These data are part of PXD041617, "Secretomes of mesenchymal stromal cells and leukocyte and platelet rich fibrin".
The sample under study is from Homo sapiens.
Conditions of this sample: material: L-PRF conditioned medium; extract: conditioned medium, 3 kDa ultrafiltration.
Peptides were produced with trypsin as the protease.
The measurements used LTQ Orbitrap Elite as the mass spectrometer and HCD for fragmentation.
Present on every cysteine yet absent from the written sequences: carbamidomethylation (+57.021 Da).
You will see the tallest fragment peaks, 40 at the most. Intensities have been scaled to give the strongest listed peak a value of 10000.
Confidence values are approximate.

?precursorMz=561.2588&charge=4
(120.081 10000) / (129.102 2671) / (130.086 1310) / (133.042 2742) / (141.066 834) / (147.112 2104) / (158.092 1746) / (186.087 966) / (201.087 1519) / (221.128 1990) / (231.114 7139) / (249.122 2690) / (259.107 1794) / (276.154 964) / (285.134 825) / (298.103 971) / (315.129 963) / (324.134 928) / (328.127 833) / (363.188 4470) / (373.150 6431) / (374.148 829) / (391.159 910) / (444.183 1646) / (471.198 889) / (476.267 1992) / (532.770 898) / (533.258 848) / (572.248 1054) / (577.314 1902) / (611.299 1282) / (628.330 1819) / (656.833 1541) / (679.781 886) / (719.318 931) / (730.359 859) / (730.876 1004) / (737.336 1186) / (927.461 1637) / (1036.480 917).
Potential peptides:
* [Glu->pyro-Glu]-EFNAETFTFHADICTLSEK (possible, 50%)
* none of these (possible, 50%)
Ion assignments: 120.081 is imm. F | 231.114 is a2 | 373.150 is b3 | 363.188 is y3 | 133.042 is imm. C(cam) | 249.122 is int. TF | 129.102 is y1-H2O | 147.112 is y1 | 476.267 is y4 | 221.128 is int. TF-CO | 577.314 is y5 | 259.107 is b2 | 158.092 is int. NA-CO | 444.183 is b4 | 201.087 is int. AE | 130.086 is y1-NH3 | 737.336 is y6 | 186.087 is int. NA | 276.154 is y2 | 315.129 is int. NAE | 1036.480 is y9 | 471.198 is int. FHAD | 285.134 is int. FH